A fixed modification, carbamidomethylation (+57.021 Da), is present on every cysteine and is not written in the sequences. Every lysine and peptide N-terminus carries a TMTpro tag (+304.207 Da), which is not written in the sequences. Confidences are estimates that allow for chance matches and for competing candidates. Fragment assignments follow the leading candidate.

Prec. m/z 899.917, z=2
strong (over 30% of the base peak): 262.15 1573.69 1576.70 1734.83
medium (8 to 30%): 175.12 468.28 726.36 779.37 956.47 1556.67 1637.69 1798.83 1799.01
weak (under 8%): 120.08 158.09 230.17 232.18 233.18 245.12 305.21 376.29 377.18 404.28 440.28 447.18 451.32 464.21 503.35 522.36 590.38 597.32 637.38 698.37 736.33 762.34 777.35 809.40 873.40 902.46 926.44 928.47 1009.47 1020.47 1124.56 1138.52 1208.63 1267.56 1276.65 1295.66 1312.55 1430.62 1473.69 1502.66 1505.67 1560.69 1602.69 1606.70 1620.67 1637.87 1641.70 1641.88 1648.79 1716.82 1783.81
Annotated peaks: {"y(1)": 175.12, "y(2)": 262.15, "y(3)": 377.18, "y(4)": 464.21, "y(7)": 779.37, "y(8)": 926.44, "b(1)": 468.28, "b(2)": 597.32, "b(3)": 726.36, "b(4)": 873.40, "b(5)": 1020.47, "y(1)-NH3": 158.09, "y(2)-NH3": 245.12, "y(4)-NH3": 447.18, "y(7)-NH3": 762.34, "y(9)-CH4SO": 1009.47, "y(10)-CH4SO": 1138.52, "y(11)-CH4SO": 1267.56, "b(4)-CH4SO": 809.40, "b(5)-CH4SO": 956.47, "b(7)-CH4SO": 1124.56, "b(10)-CH4SO": 1473.69, "b(11)-H2O": 1606.70, "a(1)": 440.28, "a(3)": 698.37, "p": 1798.83, "F immonium": 120.08, "intact tag": 305.21}
Call: YEEM(+15.99)FPAFSDSR (confidence 99%)
Backbone bonds with an ion: 9 of 11
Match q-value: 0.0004
Protein: Alpha-soluble NSF attachment protein isoform X2 (NAPA, A0A9F5IVT5)
Position in protein: 231-242
Species: Python bivittatus
Observed mass: 1797.819 Da
Stretches of unproven order: P6-F8

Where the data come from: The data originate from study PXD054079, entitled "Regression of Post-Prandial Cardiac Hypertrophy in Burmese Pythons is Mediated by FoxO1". Organism: Python bivittatus. Sample conditions: material: heart ventricle tissue; mixed: pooled feeding timepoints (TMT multiplex). Digested with trypsin. The mass spectrometer used for acquisition was Q Exactive HF-X. Peaks come from MaxQuant's processed lists, in which most multiply charged fragments are given as 1+.